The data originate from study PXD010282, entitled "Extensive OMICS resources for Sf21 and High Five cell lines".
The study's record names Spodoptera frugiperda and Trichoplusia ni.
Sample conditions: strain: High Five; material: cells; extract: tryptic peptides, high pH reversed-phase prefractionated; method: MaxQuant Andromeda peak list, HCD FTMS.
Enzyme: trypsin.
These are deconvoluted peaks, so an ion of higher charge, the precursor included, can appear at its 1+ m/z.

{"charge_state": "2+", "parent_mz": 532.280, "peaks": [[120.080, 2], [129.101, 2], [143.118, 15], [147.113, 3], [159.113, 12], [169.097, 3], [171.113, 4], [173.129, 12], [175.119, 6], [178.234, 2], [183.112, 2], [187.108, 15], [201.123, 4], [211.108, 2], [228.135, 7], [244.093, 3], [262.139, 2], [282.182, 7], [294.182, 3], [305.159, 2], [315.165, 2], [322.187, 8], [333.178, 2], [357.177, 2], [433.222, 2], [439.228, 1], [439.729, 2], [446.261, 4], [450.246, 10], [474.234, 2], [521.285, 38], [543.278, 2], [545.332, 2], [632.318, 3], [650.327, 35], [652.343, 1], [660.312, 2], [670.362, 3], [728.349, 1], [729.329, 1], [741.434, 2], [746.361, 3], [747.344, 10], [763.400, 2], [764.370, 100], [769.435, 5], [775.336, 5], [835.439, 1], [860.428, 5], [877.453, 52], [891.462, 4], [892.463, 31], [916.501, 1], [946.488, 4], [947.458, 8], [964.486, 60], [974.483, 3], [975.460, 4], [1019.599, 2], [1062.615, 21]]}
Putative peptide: VSLNEAQFR
Posterior probability: 99%
Modifications: none | Molecular formula: C46H74N14O15 | Monoisotopic mass: 1062.5458 Da | Backbone bonds with an ion: 8 of 8 | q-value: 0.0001 | Neutral mass: 1062.545 Da | Residues whose order the peaks leave open: none
Assignments: 764.370 = y6, 964.486 = y8, 877.453 = y7, 521.285 = y4, 650.327 = y5, 187.108 = b2, 159.113 = a2, 173.129 = internal SL-CO, 747.344 = y6-NH3, 450.246 = y3, 947.458 = y8-NH3, 322.187 = y2, 228.135 = internal LN, 282.182 = b3-H2O, 175.119 = y1, 860.428 = y7-NH3, 201.123 = internal SL, 244.093 = internal NE, 746.361 = y6-H2O, 632.318 = y5-H2O, 169.097 = b2-H2O, 120.080 = imm. F, 305.159 = y2-NH3, 315.165 = internal SLN, 357.177 = internal LNE, 433.222 = y3-NH3, 474.234 = y8-NH3^2, 543.278 = b5, 183.112 = internal SL-H2O, 439.228 = y7^2